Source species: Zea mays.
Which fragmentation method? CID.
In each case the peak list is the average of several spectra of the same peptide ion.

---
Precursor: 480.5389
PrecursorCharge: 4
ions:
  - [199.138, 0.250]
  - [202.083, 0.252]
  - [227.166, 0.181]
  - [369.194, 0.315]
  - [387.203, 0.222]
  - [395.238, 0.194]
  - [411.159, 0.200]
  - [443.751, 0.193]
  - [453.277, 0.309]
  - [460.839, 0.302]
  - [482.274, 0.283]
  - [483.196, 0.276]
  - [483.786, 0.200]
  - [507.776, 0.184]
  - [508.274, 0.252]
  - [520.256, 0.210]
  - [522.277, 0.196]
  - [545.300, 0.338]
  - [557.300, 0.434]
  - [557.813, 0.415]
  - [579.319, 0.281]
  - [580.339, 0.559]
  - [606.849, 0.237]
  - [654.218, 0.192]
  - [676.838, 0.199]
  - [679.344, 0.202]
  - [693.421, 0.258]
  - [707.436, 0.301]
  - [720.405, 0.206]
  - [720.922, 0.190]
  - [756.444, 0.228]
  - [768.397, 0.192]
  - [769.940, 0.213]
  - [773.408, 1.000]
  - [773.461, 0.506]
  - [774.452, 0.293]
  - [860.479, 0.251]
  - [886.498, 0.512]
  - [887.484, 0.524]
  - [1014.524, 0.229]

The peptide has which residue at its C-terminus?
Arginine, i.e. R.

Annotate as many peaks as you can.
y7 773.408, y8 886.498, y10^2 557.300, y3 369.194, b8 707.436, y4 482.274, y11^2 606.849, y9 1014.524, y7^2 387.203, y15^2 769.940, y14^2 720.405, y8^2 443.751, y9^2 507.776, b2 227.166

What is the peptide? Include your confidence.
ILPGVGGLVVQIGPHLHGR
Estimated probability: 99%
Other contenders: n/a